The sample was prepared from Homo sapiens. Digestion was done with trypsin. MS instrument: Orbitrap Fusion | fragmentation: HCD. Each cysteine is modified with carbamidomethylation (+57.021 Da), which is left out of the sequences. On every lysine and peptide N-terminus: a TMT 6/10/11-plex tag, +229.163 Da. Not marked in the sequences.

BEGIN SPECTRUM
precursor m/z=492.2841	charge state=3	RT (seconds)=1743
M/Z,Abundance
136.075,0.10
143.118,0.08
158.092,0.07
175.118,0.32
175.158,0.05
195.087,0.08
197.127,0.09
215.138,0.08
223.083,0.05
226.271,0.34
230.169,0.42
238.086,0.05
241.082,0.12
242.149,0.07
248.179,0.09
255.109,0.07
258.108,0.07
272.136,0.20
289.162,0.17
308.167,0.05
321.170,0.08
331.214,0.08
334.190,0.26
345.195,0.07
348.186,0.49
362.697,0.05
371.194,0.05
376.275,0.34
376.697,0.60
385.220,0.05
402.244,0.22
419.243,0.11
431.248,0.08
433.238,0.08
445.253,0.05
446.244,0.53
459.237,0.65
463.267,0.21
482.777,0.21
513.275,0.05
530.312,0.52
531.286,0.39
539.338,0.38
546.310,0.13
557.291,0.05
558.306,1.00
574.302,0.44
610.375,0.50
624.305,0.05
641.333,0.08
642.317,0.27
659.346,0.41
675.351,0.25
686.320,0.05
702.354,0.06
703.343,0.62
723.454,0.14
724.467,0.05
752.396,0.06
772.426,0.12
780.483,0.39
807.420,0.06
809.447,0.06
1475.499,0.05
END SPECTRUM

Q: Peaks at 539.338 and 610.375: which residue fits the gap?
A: The gap equals 71.037 and corresponds to alanine (A), which has a residue mass of 71.037.

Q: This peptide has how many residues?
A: Residue count: 9.

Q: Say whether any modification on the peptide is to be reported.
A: None.

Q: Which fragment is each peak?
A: 376.275 y1; 539.338 y2; 610.375 y3; 723.454 y4; 780.483 y5; 345.195 b1; 459.237 b2; 558.306 b3; 348.186 b4++; 376.697 b5++; 433.238 b6++; 431.248 a2; 530.312 a3; 195.087 int HG; 242.149 int GLA; 136.075 Y immonium; 230.169 whole tag

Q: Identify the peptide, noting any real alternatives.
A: DNVHGLAYK, 0.99

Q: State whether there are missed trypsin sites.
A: Count: 0.

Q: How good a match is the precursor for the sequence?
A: Calculated m/z: 492.2855; error: -2.8 ppm.